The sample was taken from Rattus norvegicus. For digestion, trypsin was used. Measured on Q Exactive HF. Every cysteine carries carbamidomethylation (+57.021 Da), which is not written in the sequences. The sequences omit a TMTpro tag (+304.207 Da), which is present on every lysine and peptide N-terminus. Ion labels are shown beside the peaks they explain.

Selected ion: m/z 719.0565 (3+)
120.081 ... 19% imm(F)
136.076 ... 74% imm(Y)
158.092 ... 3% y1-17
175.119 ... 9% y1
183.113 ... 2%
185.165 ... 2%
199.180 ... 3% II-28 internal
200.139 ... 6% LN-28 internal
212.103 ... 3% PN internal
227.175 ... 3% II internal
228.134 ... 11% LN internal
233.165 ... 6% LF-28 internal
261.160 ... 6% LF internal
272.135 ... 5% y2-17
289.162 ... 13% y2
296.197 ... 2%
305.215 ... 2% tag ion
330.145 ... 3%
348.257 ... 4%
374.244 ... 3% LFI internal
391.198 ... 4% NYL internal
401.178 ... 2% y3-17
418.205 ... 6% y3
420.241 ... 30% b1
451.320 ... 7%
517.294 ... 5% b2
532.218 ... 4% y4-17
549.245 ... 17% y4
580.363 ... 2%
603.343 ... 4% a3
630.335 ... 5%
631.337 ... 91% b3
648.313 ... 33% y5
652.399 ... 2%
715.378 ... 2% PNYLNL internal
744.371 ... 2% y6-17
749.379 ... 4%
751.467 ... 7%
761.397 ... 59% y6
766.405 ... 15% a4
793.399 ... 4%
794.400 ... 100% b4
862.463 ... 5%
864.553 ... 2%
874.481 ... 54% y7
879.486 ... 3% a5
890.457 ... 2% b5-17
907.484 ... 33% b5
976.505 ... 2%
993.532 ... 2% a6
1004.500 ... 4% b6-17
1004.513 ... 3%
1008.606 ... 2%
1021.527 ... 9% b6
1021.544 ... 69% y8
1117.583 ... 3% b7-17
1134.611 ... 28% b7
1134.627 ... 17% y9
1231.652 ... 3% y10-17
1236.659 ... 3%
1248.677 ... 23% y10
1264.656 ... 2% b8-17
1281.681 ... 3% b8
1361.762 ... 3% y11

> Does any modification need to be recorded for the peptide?
No modification to report.

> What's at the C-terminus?
Arginine, R.

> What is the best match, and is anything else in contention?
DPNYLNLFIIVMENR, probability 0.99

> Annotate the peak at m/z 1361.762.
Ion: y11. m/z: 1361.762. Corresponds to the last 11 residues (LNLFIIVMENR), charge 1+.

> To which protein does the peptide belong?
Ubiquitin-protein ligase E3A (Ube3a, A0ABK0L068), residues 273 to 287.

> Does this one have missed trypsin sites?
None.

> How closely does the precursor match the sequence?
Error +0.4 ppm vs. calculated m/z 719.0562.